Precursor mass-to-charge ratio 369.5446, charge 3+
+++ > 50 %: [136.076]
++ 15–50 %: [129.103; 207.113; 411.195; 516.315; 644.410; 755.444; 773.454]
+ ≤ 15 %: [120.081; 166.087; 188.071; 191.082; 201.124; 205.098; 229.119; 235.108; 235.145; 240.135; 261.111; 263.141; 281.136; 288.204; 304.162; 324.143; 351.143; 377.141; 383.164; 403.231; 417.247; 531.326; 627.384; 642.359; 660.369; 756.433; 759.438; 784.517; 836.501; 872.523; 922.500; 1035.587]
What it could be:
#1 AYVEKVERL - near certain
PTMs: none
Formula: C50H83N13O15
Calculated monoisotopic mass: 1105.6132 Da
Explained intensity: 70%
Bond coverage: 7 of 8
Protein: Angiomotin-like protein 2 (AMOTL2, Q9Y2J4)
Organism: Homo sapiens
Order not fixed by the main ion series: R8-L9
Labelled peaks: 288.204 (y_2+), 417.247 (y_3+), 516.315 (y_4+), 644.410 (y_5+), 773.454 (y_6+), 872.523 (y_7+), 1035.587 (y_8+), 235.108 (b_2+), 627.384 (y_5-NH3+), 755.444 (y_6-H2O+), 756.433 (y_6-NH3+), 207.113 (a_2+), 201.124 (internal VE-CO), 229.119 (internal VE), 235.145 (internal YV-CO), 263.141 (internal YV), 136.076 (imm(Y))

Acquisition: The sample was obtained from Homo sapiens. Recorded for this sample: material: lung tumor tissue; clinical group: non-small cell lung carcinoma; extract: MHC class I immunoprecipitation (W6/32), eluted peptides. Sample preparation did not include digestion with a protease. The spectra were recorded on orbitrap.